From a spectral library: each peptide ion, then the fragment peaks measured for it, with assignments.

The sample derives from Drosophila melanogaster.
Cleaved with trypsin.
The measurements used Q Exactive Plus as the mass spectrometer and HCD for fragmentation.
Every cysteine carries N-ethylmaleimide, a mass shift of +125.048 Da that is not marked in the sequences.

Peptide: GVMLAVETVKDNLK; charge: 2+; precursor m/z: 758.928
110.072   23
120.081   31
129.103   68 "a2"
130.087   16 "y1-NH3"
136.076   38
137.117   34
147.113   43 "y1"
155.127   22
157.097   23 "b2"
171.113   14 "int AV"
171.149   76
175.119   12
185.128   16 "int LA"
199.144   30
199.181   19
211.181   43
212.149   16
213.160   17
215.140   12
217.137   12
223.145   29
227.176   15
239.176   26
241.155   37
243.117   26
244.166   16
260.197   16 "y2"
269.150   21
269.170   24
288.138   100 "b3"
314.171   24
359.176   16
373.227   13 "a4"
374.241   14 "y3"
401.223   27 "b4"
432.234   30
440.261   16
444.265   24 "a5"
472.260   42 "b5"
489.268   21 "y4"
545.319   22
558.817   21 "y10++"
571.328   14 "b6"
588.294   16
615.359   36 "y11++"
617.363   22 "y5"
617.811   15
680.880   40 "y12++"
698.256   21
716.430   14 "y6"
740.882   15
811.341   15
817.479   39 "y7"
864.466   27
946.522   68 "y8"
1045.591   76 "y9"
1116.629   85 "y10"
1133.564   17
1175.575   25
1204.611   16
1229.715   18 "y11"
1234.614   23
1279.605   24
1319.637   47
Confidence: 0.99

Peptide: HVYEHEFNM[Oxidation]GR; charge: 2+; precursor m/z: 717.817
110.072   37 "imm(H)"
129.102   12
133.166   3
136.076   26 "imm(Y)"
138.066   5
147.113   4
164.118   5
175.119   5 "y1"
185.092   3
203.103   3
209.140   89 "a2"
213.087   5
226.155   5
231.098   4
232.140   4 "y2"
237.135   100 "b2"
336.118   4
376.150   3
382.187   15 "b3-H2O"
400.198   9 "b3"
453.697   4 "y7++"
493.218   3 "y4"
503.321   4
529.241   12 "b4"
538.210   4
576.288   5 "y5-CH4SO"
580.317   4
582.723   3
588.746   4
599.751   11 "y9++"
603.716   12
605.753   3
617.286   7 "y10-CH4SO++"
638.308   4 "a5"
640.287   7 "y5"
649.286   18 "y10++"
653.238   7
661.278   7
666.301   5 "b5"
668.840   4
672.306   3
676.805   4
677.309   6
685.816   98 "p-CH4SO++"
695.297   6
700.295   4
700.357   5
701.369   5
705.333   4 "y6-CH4SO"
708.804   11 "p-H2O++"
724.276   11
769.329   8 "y6"
795.342   5 "b6"
842.390   10 "y7-CH4SO"
871.311   5
906.389   17 "y7"
971.434   6 "y8-CH4SO"
979.360   4
1035.431   10 "y8"
1043.359   13
1134.497   39 "y9-CH4SO"
1198.495   55 "y9"
1233.562   4 "y10-CH4SO"
1297.566   6 "y10"
Confidence: 0.99

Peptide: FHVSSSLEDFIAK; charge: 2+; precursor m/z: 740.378
110.072   10 "imm(H)"
114.092   5
120.081   13 "imm(F)"
121.839   3
129.103   6 "y1-H2O"
130.086   2 "y1-NH3"
132.846   3
136.076   3
137.116   2
147.113   7 "y1"
155.082   2
166.061   9
200.140   2 "y2-H2O"
209.140   2 "int HV-CO"
212.118   3
218.150   11 "y2"
227.176   9
237.135   4 "int HV"
237.160   2
244.166   2
255.170   3
257.140   14 "a2"
268.108   18
285.135   100 "b2"
312.192   10
331.234   4 "y3"
384.203   44 "b3"
423.134   2
441.144   3
471.235   5 "b4"
478.303   8 "y4"
501.731   2 "b9++"
512.182   3
513.282   3
593.330   3 "y5"
648.814   3
655.341   6
666.844   21 "y12++"
722.371   4 "y6"
722.862   5
731.374   5 "p-H2O++"
736.356   3
764.869   7
794.868   6
827.397   4
835.457   2 "y7"
838.405   2
844.399   2
866.914   12
879.411   2
922.489   6 "y8"
940.480   4
940.948   3
968.959   3
1002.452   7 "b9"
1009.522   8 "y9"
1069.526   7
1096.553   49 "y10"
1149.522   7 "b10"
1177.610   2 "y11-H2O"
1195.621   50 "y11"
1225.618   9
1262.608   3 "b11"
1333.650   3 "b12"
Confidence: 0.99

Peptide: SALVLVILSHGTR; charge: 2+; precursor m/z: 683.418
97.239   8
101.072   9
102.056   16
110.072   22 "imm(H)"
120.081   63
129.103   24
136.076   62
137.117   12
147.113   11
155.127   8
157.134   7 "int AL-CO"
159.077   23 "b2"
173.129   9 "int LS-CO"
175.119   16 "y1"
185.128   19 "int AL"
185.165   18 "int LV-CO"
187.072   10
199.181   10
201.087   7
201.124   10 "int LS"
207.113   8
212.103   7
213.160   20 "int LV"
215.139   10
226.119   14
227.139   22
233.165   7
242.150   16
255.134   8
258.109   7
262.119   25
270.145   9
272.161   100 "b3"
286.140   10
312.119   8
330.130   8
333.188   14 "y3"
343.234   22 "a4"
353.218   12 "b4-H2O"
359.029   9
371.229   65 "b4"
375.203   10
385.245   8
429.089   13
441.762   9 "y8++"
456.318   10 "a5"
466.303   13 "b5-H2O"
470.247   19 "y4"
484.313   45 "b5"
498.304   20 "y9++"
547.838   20 "y10++"
557.280   48 "y5"
565.372   8 "b6-H2O"
583.382   29 "b6"
604.380   17 "y11++"
670.364   53 "y6"
696.466   10 "b7"
783.448   95 "y7"
829.452   9
882.516   93 "y8"
990.433   9
995.601   93 "y9"
1094.668   21 "y10"
1095.656   15
Confidence: 0.99